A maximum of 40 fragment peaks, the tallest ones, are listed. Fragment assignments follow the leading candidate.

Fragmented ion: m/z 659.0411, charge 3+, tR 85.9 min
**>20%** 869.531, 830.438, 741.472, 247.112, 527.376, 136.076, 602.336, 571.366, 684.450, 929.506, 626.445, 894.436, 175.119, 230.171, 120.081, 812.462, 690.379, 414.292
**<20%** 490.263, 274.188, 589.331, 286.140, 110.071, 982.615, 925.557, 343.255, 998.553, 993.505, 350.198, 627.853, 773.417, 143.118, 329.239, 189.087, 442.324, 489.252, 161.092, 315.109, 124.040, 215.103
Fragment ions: 175.119 (y1) | 215.103 (internal VN(+0.98)) | 230.171 (cleaved tag) | 274.188 (y2) | 286.140 (internal VN(+0.98)A) | 343.255 (b1) | 414.292 (b2) | 490.263 (y4) | 527.376 (b3) | 589.331 (y5) | 626.445 (b4) | 690.379 (y6) | 741.472 (b5) | 773.417 (y7-CH4SO) | 830.438 (y8-CH4SO) | 869.531 (b7) | 894.436 (y8) | 929.506 (y9-CH4SO) | 982.615 (b8) | 993.505 (y9)
ID: (+229.16)-IALVN(+0.98)AGIVGM(+15.99)TVSEVR, firm
Monoisotopic mass: 1974.1023 Da
Explained intensity: 61%
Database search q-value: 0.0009
Source protein: Nitrogen regulatory protein P-II (glnB, P0A3F4)
Residues: 18-34
Organism: Synechococcus elongatus
Order taken from the database: A6-G7, G10-M11, S14-E15

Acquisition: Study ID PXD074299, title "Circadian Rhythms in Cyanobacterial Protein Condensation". organism=Synechococcus elongatus PCC 7942 = FACHB-805. Conditions of this sample: strain: PCC 7942; time: dawn; extract: soluble supernatant fraction. Digested with trypsin. Note that the data were acquired on Orbitrap Fusion Lumos with HCD fragmentation.